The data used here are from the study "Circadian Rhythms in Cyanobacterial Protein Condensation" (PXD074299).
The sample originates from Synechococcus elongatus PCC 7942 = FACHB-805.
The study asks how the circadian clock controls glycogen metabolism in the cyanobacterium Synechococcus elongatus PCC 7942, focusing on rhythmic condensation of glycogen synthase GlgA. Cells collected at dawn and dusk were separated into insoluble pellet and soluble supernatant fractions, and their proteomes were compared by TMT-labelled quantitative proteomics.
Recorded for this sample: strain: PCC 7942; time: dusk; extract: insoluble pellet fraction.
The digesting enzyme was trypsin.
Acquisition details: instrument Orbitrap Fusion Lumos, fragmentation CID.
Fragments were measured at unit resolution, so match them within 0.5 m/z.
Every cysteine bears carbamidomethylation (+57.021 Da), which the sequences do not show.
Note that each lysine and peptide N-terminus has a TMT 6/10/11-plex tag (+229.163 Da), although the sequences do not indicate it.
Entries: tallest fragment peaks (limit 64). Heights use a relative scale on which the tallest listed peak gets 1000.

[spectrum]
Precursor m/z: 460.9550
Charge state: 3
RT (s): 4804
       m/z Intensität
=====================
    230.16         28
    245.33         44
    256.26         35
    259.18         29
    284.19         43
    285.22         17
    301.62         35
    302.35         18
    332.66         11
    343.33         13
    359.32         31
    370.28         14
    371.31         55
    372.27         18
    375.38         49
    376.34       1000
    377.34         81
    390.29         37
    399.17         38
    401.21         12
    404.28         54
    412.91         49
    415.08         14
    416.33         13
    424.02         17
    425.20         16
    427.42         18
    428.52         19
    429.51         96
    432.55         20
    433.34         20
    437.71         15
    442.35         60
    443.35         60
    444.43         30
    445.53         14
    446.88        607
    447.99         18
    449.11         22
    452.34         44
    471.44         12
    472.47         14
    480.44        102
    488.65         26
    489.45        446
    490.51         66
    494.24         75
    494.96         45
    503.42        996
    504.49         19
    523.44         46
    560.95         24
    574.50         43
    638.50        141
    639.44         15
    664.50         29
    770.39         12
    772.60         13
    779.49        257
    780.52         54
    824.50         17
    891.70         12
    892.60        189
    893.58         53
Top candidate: ISYADLLK
Assignment confidence: firm, 99%
Close rivals: none
Modifications: only the fixed ones | Elemental formula: C59[13C]8H111N11[15N]2O17 | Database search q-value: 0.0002 | Order not fixed by the main ion series: I1-A4
Assignments: 376.34 y1+, 377.34 y1+ iso1, 390.29 b5++, 446.88 b6++, 489.45 y2+, 490.51 y2+ iso1, 503.42 b7++, 664.50 b4+, 779.49 b5+, 780.52 b5+ iso1, 892.60 b6+, 893.58 b6+ iso1